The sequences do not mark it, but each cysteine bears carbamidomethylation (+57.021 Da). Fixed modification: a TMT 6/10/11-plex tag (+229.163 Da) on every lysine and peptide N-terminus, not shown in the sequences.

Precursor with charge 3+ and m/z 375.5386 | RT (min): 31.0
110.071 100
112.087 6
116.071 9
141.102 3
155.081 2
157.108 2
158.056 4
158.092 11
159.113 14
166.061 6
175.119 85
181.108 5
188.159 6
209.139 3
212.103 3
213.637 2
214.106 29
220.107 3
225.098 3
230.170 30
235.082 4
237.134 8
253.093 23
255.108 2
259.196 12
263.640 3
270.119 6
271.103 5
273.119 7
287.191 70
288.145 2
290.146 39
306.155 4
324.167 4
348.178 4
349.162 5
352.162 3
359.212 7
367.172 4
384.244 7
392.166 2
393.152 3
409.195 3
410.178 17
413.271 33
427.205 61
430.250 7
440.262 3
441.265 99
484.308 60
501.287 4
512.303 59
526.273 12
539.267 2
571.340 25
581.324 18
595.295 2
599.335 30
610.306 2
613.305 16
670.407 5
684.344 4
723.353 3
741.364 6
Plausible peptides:
  GPGASVHDR [confident]
PTMs: only the fixed ones; Calculated mass: 1123.5937 Da; Precursor error: +0.2 ppm; Share of listed intensity explained: 88%; Protein: Large proline-rich protein BAG6 (BAG6, P46379); Location: 119-127; Protein's organism: Homo sapiens; Neutral mass: 1123.594 Da; Order not fixed by the main ion series: none
Assigned peaks: 110.071 = H immonium | 112.087 = R-NH3 immonium | 155.081 = internal PG | 157.108 = y1-H2O | 158.092 = y1-NH3 | 175.119 = y1 | 209.139 = internal VH-CO | 214.106 = y3²⁺ | 225.098 = internal HD-CO | 230.170 = whole tag | 237.134 = internal VH | 253.093 = internal HD | 259.196 = a1 | 263.640 = y4²⁺ | 273.119 = y2-NH3 | 287.191 = b1 | 290.146 = y2 | 306.155 = internal SVH-H2O | 324.167 = internal SVH | 352.162 = internal VHD | 384.244 = b2 | 409.195 = y3-H2O | 410.178 = y3-NH3 | 413.271 = a3 | 427.205 = y3 | 441.265 = b3 | 484.308 = a4 | 512.303 = b4 | 526.273 = y4 | 571.340 = a5 | 581.324 = b5-H2O | 595.295 = y5-H2O | 599.335 = b5 | 613.305 = y5 | 684.344 = y6 | 723.353 = y7-H2O | 741.364 = y7

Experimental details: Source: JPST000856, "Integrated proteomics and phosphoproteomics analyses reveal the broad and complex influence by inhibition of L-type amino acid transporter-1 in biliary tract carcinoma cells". Origin (species): Homo sapiens. Conditions of this sample: strain: KKU-213; material: biliary tract cancer cells; extract: whole proteome. The peptides result from digestion with trypsin. The data come from Q Exactive.